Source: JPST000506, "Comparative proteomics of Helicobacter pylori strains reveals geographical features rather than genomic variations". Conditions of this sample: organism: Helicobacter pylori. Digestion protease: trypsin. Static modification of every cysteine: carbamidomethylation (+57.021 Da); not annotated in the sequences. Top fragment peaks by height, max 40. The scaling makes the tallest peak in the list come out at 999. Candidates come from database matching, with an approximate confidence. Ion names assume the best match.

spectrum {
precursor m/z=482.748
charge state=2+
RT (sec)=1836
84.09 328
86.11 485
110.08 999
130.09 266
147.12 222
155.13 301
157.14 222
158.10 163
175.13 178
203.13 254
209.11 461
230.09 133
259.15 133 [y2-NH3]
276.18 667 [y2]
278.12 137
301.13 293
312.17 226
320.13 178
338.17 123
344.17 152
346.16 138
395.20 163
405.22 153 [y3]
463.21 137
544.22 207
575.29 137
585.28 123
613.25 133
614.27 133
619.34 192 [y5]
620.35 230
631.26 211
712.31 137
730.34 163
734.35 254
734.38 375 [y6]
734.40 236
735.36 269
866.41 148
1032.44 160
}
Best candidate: VMDTLETR (99%)
Bonds covered: 4 of 7
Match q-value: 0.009
Neutral mass: 963.481 Da